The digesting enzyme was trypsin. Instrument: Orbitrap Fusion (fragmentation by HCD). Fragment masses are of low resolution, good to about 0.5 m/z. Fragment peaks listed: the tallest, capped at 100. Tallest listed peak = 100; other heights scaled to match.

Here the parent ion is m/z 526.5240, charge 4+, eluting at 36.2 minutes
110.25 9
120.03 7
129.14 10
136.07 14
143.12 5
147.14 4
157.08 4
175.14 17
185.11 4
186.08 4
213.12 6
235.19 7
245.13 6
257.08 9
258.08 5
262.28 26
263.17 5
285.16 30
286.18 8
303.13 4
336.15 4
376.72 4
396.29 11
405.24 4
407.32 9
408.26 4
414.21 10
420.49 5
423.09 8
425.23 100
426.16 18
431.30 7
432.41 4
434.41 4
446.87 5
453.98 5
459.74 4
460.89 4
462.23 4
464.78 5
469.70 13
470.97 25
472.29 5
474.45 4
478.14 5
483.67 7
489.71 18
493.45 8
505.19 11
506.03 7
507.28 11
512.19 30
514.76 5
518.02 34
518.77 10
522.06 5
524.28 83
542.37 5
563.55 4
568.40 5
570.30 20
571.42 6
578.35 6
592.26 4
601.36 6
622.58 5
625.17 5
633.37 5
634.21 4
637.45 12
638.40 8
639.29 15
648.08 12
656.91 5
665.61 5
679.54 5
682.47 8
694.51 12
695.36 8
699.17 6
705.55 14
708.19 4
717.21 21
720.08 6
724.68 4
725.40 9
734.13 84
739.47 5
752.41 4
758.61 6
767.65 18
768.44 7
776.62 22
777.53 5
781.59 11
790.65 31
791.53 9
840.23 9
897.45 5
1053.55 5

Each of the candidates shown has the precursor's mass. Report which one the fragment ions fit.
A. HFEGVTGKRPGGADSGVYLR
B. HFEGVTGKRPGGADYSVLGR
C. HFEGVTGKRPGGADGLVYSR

Which one? C, HFEGVTGKRPGGADGLVYSR.

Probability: 99%
Assigned peaks: 175.14 [y1], 262.28 [y2], 425.23 [y3], 524.28 [y4], 637.45 [y5], 694.51 [y6], 717.21 [y14^2], 767.65 [y15^2], 512.19 [y15^3], 285.16 [b2], 414.21 [b3], 570.30 [b5], 648.08 [b13^2], 705.55 [b14^2], 734.13 [b15^2], 790.65 [b16^2], 840.23 [b17^2], 157.08 [y1-H2O], 245.13 [y2-NH3], 407.32 [y3-H2O], 781.59 [b16-H2O^2], 257.08 [a2], 120.03 [immonium F], 136.07 [immonium Y], 426.16 [y3+i], 571.42 [b5+i]